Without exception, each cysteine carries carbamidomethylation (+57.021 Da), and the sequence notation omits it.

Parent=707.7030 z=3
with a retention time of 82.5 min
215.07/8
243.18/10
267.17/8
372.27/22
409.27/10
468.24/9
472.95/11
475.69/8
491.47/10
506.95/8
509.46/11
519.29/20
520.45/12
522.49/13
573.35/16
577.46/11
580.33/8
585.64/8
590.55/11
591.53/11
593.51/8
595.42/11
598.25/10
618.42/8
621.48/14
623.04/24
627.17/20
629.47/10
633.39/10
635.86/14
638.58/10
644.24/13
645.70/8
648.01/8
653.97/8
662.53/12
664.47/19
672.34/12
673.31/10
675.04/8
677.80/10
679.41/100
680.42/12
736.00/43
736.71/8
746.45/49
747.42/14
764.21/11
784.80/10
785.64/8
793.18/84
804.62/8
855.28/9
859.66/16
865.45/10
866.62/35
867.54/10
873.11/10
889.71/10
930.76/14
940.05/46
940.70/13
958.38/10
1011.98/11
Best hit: EIFFNILVQGAEEAQKER
Confidence: very strong
Modifications: none | Elemental formula: C95H149N25O30 | Precursor mass error: -1.4 ppm | Cleavages seen: 8 of 17 | Neutral mass: 2120.087 Da | Residues whose order the peaks leave open: E1-I2, G10-R18
Explained peaks: 215.07 a2, 243.18 b2, 509.46 y9++, 519.29 b4-H2O, 573.35 y10++, 623.04 y11++, 633.39 b5-H2O, 679.41 y12++, 736.00 y13++, 736.71 b13-H2O++, 764.21 b6, 793.18 y14++, 866.62 y15++, 940.05 y16++

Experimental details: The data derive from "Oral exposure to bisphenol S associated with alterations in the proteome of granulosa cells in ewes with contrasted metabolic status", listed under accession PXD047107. Sample organism: Ovis aries. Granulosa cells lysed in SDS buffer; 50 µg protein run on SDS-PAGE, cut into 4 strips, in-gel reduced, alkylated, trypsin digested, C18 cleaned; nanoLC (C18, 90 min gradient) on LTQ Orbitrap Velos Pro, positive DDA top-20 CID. Conditions of this sample: strain: Ile-de-France; material: granulosa cells from preovulatory follicles; fraction: gel band 1. The digestion used trypsin. Spectra were acquired on LTQ Orbitrap Velos. MS2 resolution: low (0.5 m/z tolerance).